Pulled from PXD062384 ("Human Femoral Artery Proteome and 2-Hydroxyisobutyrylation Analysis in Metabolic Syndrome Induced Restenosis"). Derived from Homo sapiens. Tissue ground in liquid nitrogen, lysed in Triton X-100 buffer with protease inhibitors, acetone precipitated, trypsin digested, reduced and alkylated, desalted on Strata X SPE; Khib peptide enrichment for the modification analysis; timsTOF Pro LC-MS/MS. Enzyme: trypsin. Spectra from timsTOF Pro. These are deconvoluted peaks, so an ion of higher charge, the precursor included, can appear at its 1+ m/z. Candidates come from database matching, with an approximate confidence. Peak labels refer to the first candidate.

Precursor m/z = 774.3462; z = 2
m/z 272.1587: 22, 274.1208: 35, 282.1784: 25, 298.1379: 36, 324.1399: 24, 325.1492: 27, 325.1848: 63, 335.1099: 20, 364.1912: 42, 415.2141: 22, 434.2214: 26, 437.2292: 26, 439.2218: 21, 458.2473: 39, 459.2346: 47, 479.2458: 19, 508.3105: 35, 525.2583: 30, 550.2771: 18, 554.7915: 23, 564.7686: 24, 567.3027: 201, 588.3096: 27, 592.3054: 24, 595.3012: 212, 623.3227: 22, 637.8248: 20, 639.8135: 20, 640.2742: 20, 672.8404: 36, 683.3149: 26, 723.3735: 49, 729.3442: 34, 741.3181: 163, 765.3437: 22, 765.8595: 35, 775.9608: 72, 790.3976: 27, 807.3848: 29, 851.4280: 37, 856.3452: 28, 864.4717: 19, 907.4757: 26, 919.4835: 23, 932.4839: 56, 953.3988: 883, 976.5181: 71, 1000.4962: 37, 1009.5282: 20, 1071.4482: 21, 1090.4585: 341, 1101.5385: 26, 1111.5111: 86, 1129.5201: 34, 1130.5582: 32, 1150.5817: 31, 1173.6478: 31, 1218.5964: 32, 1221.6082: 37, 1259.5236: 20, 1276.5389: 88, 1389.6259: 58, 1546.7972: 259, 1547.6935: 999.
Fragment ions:
y3	434.2214
y5	741.3181
y6	856.3452
y7	953.3988
y8	1090.4585
y9	1276.5389
y10	1389.6259
b3	272.1587
b4	458.2473
b5	595.3012
b7	807.3848
y9-NH3	1259.5236
a5	567.3027
parent-H2O++	765.3437
parent	1547.6935
int. LWH	437.2292
Sequence: SALWHPDC(+57.02)FVC(+57.02)R
Certainty: 99%
Other contenders: none close
PTMs: carbamidomethylation on C8 and carbamidomethylation on C11; Molecular formula: C68H98N20O18S2; Precursor error: -2.0 ppm; Explained intensity: 64%; Cleavages seen: 7 of 11; From protein: Transforming growth factor beta-1-induced transcript 1 protein (TGFB1I1, O43294); Position in protein: 362-373; Protein's organism: Homo sapiens; Precursor neutral mass: 1546.678 Da; Order not fixed by the main ion series: S1-A2, C8-F9, V10-R12